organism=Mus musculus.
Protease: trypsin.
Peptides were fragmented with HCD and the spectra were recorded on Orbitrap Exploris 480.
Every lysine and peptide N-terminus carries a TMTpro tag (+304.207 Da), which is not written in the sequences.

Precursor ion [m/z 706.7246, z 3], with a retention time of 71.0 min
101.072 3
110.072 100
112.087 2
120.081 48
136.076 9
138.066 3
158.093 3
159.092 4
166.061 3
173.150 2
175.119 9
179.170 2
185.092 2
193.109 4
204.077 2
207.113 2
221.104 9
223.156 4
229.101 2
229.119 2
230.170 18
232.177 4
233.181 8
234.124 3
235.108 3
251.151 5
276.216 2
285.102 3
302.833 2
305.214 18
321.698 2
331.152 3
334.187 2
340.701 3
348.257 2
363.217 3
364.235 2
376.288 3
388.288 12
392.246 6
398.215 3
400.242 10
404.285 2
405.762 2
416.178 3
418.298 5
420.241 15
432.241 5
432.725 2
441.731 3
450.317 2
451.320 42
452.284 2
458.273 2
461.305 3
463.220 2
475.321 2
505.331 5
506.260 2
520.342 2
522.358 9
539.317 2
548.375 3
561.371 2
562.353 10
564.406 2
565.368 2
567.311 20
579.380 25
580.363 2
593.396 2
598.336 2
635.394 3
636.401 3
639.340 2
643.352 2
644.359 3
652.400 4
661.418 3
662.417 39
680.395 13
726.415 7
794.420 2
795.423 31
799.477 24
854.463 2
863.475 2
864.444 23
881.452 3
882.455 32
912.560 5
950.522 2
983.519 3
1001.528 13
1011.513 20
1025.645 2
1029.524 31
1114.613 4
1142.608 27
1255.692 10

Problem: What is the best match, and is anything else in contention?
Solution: DFIDSFLIHM(ox)QK (confidence 0.99)

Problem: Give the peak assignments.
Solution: immonium H at 110.072; immonium F at 120.081; y(1) at 451.320; y(3)-CH4SO at 662.417; b(5) at 882.455; b(6) at 1029.524; b(4) at 795.423; b(7) at 1142.608; y(2) at 579.380; y(4)-CH4SO at 799.477; b(5)-H2O at 864.444; b(2) at 567.311; b(6)-H2O at 1011.513; whole tag at 305.214; b(1) at 420.241; b(3) at 680.395; a(6) at 1001.528; y(4)-CH4SO++ at 400.242; y(2)-NH3 at 562.353; b(8) at 1255.692; y(3) at 726.415; a(1) at 392.246; int(IH) at 251.151; y(5)-CH4SO at 912.560; y(4)++ at 432.241; a(7) at 1114.613; a(3) at 652.400; int(IH-CO) at 223.156; immonium Q at 101.072; int(HM(ox)) at 285.102; int(SF) at 235.108; y(4) at 863.475; int(FIDS) at 463.220; int(ID) at 229.119; y(2)-H2O at 561.371; a(2) at 539.317; a(5) at 854.463; int(LIH) at 364.235; y(6)-CH4SO at 1025.645; int(SF-CO) at 207.113

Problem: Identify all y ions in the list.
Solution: y1, y2, y3 and y4.

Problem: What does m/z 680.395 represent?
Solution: mz=680.395; ion=b(3); description=the first 3 residues (DFI), charge 1+